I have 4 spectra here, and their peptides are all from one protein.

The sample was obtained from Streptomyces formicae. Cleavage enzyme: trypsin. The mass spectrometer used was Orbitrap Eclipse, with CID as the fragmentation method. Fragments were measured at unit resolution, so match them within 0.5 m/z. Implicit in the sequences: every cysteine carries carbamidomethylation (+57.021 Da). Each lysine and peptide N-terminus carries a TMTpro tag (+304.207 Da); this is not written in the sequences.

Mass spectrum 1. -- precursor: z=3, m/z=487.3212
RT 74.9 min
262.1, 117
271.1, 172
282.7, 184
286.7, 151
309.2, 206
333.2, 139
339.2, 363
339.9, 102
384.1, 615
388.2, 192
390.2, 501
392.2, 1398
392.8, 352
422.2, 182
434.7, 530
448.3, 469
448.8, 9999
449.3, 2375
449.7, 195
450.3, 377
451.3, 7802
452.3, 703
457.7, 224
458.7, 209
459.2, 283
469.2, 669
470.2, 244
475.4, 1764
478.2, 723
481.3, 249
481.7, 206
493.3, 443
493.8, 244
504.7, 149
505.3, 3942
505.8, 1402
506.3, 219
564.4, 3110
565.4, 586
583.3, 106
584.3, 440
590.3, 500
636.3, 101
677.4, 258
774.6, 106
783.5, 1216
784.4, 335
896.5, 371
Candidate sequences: {"GLPPNLLK": 0.99}
Marked peaks: 451.3 y1; 564.4 y2; 677.4 y3; 339.2 y3(2+); 493.3 y6(2+); 475.4 b2; 783.5 b5; 392.2 b5(2+); 896.5 b6; 448.8 b6(2+); 505.3 b7(2+); 452.3 y1 13C; 565.4 y2 13C; 784.4 b5 13C

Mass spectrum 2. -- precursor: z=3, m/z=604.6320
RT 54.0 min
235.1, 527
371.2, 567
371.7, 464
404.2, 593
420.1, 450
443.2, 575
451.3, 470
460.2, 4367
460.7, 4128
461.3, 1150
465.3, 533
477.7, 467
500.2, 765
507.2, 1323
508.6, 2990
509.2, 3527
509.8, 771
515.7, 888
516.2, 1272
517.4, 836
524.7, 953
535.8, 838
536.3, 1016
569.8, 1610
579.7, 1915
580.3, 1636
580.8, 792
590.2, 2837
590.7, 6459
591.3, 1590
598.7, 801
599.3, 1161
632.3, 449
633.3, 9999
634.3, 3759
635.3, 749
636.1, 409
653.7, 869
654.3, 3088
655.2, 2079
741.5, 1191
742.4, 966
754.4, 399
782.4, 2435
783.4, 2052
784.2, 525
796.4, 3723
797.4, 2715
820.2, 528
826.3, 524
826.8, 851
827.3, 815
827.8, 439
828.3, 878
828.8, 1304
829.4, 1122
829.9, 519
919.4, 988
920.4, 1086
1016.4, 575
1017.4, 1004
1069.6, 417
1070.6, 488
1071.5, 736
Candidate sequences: {"VNDYPHQFSGGMR": 0.99}
Marked peaks: 420.1 y4; 507.2 y5; 654.3 y6; 782.4 y7; 919.4 y8; 460.2 y8(2+); 1016.4 y9; 508.6 y9(2+); 590.7 y10(2+); 404.2 b1; 633.3 b3; 796.4 b4; 516.2 b6(2+); 579.7 b7(2+); 653.7 b8(2+); 451.3 y8-18(2+); 598.7 precursor-18(3+); 634.3 b3 13C

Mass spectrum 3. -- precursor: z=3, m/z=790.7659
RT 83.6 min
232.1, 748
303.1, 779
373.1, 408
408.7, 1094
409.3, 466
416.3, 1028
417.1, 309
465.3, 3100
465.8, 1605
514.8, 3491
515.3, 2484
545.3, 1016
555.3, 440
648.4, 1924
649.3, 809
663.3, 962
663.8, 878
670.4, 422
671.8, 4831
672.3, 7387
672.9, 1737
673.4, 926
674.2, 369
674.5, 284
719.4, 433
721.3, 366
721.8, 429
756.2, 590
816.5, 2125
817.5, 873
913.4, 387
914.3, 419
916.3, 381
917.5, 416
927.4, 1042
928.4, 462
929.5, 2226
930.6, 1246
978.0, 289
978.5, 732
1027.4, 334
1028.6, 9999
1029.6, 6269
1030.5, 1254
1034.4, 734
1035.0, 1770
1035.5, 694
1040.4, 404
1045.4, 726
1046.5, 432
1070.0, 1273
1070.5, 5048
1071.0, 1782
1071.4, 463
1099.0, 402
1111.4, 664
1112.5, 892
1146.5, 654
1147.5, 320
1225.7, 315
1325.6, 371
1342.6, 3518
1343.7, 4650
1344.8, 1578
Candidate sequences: {"TEIPALVPVTEQDGAELAGR": 0.99}
Marked peaks: 232.1 y2; 303.1 y3; 416.3 y4; 545.3 y5; 916.3 y9; 1045.4 y10; 1146.5 y11; 1342.6 y13; 672.3 y13(2+); 721.3 y14(2+); 648.4 b3; 816.5 b5; 408.7 b5(2+); 929.5 b6; 465.3 b6(2+); 1028.6 b7; 913.4 b15(2+); 978.0 b16(2+); 1035.0 b17(2+); 1070.5 b18(2+); 663.8 b10(2+) or y13-17(2+); 649.3 b3 13C; 817.5 b5 13C; 930.6 b6 13C; 1029.6 b7 13C; 1046.5 y10 13C; 1147.5 y11 13C

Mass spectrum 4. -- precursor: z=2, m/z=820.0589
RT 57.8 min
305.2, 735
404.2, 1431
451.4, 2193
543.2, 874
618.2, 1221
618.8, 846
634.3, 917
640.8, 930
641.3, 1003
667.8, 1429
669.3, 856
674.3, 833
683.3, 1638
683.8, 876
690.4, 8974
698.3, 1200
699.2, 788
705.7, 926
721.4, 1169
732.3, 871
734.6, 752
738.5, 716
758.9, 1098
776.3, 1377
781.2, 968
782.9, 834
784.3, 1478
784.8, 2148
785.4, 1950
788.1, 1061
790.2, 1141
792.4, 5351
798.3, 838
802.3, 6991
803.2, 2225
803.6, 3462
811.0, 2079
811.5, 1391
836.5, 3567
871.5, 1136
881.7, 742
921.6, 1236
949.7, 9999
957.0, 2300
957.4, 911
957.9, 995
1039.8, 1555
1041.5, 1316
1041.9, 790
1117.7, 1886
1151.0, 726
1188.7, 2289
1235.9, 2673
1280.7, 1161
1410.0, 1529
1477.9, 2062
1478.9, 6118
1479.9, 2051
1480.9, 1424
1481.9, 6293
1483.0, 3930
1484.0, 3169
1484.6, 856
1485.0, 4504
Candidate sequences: {"VKIPAAK": 0.99}
Marked peaks: 451.4 y1; 690.4 y4; 803.6 y5; 1235.9 y6; 404.2 b1; 836.5 b2; 949.7 b3; 1117.7 b5; 1188.7 b6; 921.6 a3; 811.0 precursor-18(2+)

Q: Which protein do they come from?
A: Oligopeptide transport system permease protein OppB (KY5_5214, A0A291QF49).

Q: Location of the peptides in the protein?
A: VKIPAAK (160-166), VNDYPHQFSGGMR (169-181), GLPPNLLK (294-301), TEIPALVPVTEQDGAELAGR (321-340).

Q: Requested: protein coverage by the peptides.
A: 14%, that is 48 of 353 residues.